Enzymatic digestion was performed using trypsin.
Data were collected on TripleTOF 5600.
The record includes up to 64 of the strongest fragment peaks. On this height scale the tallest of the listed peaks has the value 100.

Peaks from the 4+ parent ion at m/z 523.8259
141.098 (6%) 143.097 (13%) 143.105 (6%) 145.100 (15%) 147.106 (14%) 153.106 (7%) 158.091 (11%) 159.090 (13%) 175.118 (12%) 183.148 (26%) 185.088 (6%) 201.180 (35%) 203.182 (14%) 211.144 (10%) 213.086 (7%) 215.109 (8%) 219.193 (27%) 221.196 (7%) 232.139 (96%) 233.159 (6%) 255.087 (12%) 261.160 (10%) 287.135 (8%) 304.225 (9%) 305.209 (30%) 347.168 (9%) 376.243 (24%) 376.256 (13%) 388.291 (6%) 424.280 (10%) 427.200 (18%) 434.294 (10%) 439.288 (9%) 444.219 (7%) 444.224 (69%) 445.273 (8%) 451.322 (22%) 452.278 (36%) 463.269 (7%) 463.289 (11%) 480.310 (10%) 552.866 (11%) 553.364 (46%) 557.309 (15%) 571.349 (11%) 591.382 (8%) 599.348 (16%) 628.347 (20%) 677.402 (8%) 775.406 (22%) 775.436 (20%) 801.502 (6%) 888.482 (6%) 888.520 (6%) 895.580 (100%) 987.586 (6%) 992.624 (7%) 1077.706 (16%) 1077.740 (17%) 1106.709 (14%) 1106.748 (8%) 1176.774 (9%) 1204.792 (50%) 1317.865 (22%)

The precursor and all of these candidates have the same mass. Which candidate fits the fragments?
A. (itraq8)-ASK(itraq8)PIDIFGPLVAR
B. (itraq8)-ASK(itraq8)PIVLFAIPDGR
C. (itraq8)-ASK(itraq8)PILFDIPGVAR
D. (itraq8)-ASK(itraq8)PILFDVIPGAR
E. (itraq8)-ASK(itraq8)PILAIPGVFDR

Option B. A count of matched b and y ions gives 7 for A, 16 for B, 7 for C, 7 for D and 7 for E.

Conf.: 99%
Explained peaks: y1-NH3 at 158.091, y1 at 175.118, internal-PI-CO at 183.148, internal-PI at 211.144, internal-PD at 213.086, y2 at 232.139, internal-LF at 261.160, whole tag at 305.209, y3 at 347.168, b1 at 376.243, y4-NH3 at 427.200, b3-H2O++ at 439.288, y4 at 444.219, b2-H2O at 445.273, b2 at 463.289, b5++ at 553.364, y5 at 557.309, y11++ at 599.348, y6 at 628.347, y7 at 775.406, y8 at 888.482, b3 at 895.580, b4 at 992.624, b6 at 1204.792, b7 at 1317.865